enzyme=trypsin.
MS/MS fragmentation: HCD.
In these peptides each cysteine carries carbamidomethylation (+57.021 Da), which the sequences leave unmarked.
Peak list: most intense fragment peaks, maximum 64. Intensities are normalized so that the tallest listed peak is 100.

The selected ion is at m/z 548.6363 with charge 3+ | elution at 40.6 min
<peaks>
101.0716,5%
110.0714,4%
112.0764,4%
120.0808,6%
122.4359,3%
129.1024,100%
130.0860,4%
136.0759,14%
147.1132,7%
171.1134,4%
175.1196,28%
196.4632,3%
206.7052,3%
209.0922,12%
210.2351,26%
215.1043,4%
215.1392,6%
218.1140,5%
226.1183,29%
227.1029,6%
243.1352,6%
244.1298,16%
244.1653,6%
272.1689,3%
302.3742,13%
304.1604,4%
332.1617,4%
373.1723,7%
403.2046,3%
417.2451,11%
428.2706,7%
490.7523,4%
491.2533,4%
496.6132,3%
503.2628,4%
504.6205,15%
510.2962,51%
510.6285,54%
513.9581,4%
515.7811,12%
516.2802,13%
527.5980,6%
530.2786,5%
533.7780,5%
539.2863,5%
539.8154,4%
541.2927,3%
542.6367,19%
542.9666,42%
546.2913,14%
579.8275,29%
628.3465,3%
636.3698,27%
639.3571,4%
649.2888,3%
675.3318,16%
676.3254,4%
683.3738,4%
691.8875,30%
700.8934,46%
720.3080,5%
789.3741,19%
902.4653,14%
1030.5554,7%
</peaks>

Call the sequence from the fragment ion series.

The neutral mass is 1642.887 Da for the 3+ precursor at m/z 548.6363.

y series from the C-terminal end, starting value H2O + H+ (19.018):
y1 175.1196: +156.1018 = R
y2 304.1604: +129.0408 = E
y3 417.2451: +113.0847 = L/I
y4 546.2913: +129.0462 = E
y5 675.3318: +129.0405 = E
y6 789.3741: +114.0423 = N
y7 902.4653: +113.0912 = L/I
y8 1030.5554: +128.0901 = K
Beyond the last y ion, up to the whole peptide (MH+): 613.34 = an unresolved gap

b ions read from the N-terminal end; the starting point is a proton (1.007):
b2 244.1298: +243.1225 = possibly D + K, or R + S (order not shown)
b3 373.1723: +129.0425 = E

Joining the ladders at b 373.1723 and y 1030.5554: 241.17 = possibly K + L/I (order not shown)

What the steps support is [gap 243.1225]E[gap 241.17]KLNEELER; they leave the rest open. L = Leu or Ile.

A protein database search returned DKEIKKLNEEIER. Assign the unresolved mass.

243.1225 = DK (calculated 243.122)
241.17 = IK (calculated 241.179)
Its calculated mass is 1642.889 Da, and the precursor gives 1642.887.

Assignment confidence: 99%
Fragment matches: 175.1196: y1 | 215.1392: int EI-CO | 226.1183: b2-H2O | 227.1029: b2-NH3 | 243.1352: int EI | 244.1298: b2 | 304.1604: y2 | 373.1723: b3 | 417.2451: y3 | 428.2706: b7++ | 510.2962: y12+++ | 510.6285: y12+++ M+1 | 515.7811: y8++ | 516.2802: y8++ M+1 | 541.2927: b9-NH3++ | 542.6367: parent-H2O+++ | 542.9666: parent-NH3+++ | 546.2913: y4 | 579.8275: y9++ | 636.3698: y10++ | 675.3318: y5 | 691.8875: y11-H2O++ | 700.8934: y11++ | 789.3741: y6 | 902.4653: y7 | 1030.5554: y8